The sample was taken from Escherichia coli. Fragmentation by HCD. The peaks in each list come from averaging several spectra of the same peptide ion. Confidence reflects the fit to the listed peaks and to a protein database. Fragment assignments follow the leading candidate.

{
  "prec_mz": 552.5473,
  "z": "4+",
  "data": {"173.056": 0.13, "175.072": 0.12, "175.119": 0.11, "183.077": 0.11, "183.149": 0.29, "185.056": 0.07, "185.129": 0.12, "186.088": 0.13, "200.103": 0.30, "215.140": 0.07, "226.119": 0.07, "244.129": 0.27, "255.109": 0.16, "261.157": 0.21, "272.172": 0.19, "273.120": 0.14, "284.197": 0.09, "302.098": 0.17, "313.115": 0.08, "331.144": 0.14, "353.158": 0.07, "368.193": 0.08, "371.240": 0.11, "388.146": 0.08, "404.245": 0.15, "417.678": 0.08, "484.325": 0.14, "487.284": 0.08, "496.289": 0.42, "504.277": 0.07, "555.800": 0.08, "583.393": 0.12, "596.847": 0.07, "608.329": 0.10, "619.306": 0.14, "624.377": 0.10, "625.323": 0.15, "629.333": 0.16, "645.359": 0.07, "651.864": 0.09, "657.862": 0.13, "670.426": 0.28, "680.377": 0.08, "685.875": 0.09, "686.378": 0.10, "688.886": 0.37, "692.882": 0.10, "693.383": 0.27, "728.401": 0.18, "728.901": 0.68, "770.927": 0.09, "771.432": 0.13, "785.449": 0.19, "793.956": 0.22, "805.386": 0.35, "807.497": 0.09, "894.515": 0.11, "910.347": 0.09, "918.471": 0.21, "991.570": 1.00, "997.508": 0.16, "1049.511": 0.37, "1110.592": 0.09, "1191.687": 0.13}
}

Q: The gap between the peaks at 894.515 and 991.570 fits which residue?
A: Observed difference: 97.055. Matching residue: proline (P). Residue mass: 97.053.

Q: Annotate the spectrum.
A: 175.119 (y1) | 272.172 (y2) | 371.240 (y3) | 484.325 (y4) | 583.393 (y5) | 670.426 (y6) | 404.245 (y7 2+) | 894.515 (y8) | 991.570 (y9) | 496.289 (y9 2+) | 1191.687 (y11) | 688.886 (y13 2+) | 793.956 (y15 2+) | 185.129 (b2) | 284.197 (b3) | 487.284 (y9-H2O 2+) | 651.864 (y12-NH3 2+) | 680.377 (y13-NH3 2+) | 785.449 (y15-NH3 2+) | 255.109 (int. GQS-H2O) | 273.120 (int. GQS)

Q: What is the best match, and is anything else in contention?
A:
* LAVCSM(ox)PIGQSLPSHSVIVPR, almost certain